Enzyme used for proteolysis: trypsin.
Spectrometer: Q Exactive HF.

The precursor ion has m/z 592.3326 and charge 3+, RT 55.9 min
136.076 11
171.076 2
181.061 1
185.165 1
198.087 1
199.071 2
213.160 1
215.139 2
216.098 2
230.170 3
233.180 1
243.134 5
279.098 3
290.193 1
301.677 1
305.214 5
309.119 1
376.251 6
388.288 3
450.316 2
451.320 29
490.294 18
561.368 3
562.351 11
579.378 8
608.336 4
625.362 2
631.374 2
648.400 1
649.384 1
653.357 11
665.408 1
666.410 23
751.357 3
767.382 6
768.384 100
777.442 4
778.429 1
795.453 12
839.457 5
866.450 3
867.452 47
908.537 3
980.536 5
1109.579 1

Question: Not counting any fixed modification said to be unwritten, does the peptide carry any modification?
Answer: Yes, the peptide is modified: a TMTpro tag on the N-terminus and a TMTpro tag on K10.

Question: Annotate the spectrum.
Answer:
m/z 136.076: Y immonium
m/z 185.165: internal VL-CO
m/z 198.087: internal SQ-H2O
m/z 213.160: internal VL
m/z 215.139: internal LE-CO
m/z 216.098: internal SQ
m/z 243.134: internal LE
m/z 279.098: internal YD
m/z 290.193: y2^2+
m/z 305.214: intact tag
m/z 376.251: b1
m/z 451.320: y1
m/z 490.294: b2
m/z 561.368: y2-H2O
m/z 562.351: y2-NH3
m/z 579.378: y2
m/z 625.362: a3
m/z 648.400: y3-H2O
m/z 649.384: y3-NH3
m/z 653.357: b3
m/z 666.410: y3
m/z 751.357: b4-NH3
m/z 768.384: b4
m/z 777.442: y4-H2O
m/z 778.429: y4-NH3
m/z 795.453: y4
m/z 839.457: a5
m/z 867.452: b5
m/z 908.537: y5
m/z 980.536: b6
m/z 1109.579: b7

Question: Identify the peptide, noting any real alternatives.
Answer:
#1 [+304.2071]-ANYDVLESQK[+304.2071] [99%]

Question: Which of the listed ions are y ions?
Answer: y1, y2, y3, y4 and y5.

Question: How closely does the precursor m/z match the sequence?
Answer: Calculation gives m/z 592.3325, hence an error of +0.1 ppm.

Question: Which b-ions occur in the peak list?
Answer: b1, b2, b3, b4, b5, b6 and b7.